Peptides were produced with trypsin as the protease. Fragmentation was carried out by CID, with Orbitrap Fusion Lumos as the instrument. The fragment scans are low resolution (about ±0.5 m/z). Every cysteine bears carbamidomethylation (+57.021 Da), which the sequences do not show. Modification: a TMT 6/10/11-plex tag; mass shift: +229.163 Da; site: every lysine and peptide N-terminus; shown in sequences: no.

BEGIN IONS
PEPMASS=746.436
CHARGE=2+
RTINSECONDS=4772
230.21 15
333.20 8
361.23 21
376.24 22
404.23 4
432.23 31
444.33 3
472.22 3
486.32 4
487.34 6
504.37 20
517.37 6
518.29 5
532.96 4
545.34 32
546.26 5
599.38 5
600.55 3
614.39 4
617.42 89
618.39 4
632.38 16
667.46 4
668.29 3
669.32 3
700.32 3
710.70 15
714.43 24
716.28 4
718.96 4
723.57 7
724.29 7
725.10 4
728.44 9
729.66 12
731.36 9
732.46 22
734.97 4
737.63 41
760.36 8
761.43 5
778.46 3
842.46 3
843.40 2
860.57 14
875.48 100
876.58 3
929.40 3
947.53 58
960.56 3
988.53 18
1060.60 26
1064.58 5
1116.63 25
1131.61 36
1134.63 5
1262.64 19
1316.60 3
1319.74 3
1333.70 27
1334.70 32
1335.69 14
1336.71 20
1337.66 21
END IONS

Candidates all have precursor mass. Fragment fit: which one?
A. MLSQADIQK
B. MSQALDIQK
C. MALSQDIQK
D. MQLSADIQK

Option C. Compare the matched b and y ions: 10 for A, 10 for B, 16 for C and 10 for D.

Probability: 0.99
Peak identities: 333.20 [a1]; 361.23 [b1]; 376.24 [y1]; 404.23 [a2]; 432.23 [b2]; 486.32 [y2-H2O]; 487.34 [y2-NH3]; 504.37 [y2]; 517.37 [a3]; 545.34 [b3]; 546.26 [b3 13C]; 599.38 [y3-H2O]; 614.39 [b4-H2O]; 617.42 [y3]; 618.39 [y3 13C]; 632.38 [b4]; 714.43 [y4-H2O]; 732.46 [y4]; 737.63 [parent-H2O 2+]; 760.36 [b5]; 761.43 [b5 13C]; 842.46 [y5-H2O]; 860.57 [y5]; 875.48 [b6]; 876.58 [b6 13C]; 947.53 [y6]; 960.56 [a7]; 988.53 [b7]; 1060.60 [y7]; 1116.63 [b8]; 1131.61 [y8]